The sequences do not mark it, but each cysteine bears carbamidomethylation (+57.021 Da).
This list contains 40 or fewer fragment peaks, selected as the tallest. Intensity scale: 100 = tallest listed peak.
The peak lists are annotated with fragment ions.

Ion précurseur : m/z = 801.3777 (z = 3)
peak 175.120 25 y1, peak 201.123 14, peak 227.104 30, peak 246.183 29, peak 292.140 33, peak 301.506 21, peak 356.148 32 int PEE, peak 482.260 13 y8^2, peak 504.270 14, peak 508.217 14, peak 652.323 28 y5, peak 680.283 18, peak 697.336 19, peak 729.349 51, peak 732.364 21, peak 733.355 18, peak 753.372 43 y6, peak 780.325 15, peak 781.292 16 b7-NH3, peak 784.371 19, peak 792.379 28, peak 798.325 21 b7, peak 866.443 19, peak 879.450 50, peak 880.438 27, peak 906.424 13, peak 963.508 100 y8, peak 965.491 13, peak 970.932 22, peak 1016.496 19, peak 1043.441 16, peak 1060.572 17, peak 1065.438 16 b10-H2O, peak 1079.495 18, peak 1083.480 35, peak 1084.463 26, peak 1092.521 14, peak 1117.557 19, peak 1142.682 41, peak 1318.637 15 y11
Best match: ESGHSNWLGDPEEPLTGFSWR as its M+1 isotope
Match confidence: 85%
Chemical formula: C107H149N29O35
Stretches of unproven order: E1-W7, L8-D10, P11-E13, P14-L15, G17-W20

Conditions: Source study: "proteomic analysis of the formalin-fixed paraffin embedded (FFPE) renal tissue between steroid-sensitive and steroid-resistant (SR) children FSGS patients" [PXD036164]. Biological source: Homo sapiens. Recorded for this sample: material: kidney biopsy, formalin-fixed paraffin-embedded; clinical group: focal segmental glomerulosclerosis (children). Protease: trypsin. Which instrument and fragmentation? Q Exactive HF and HCD.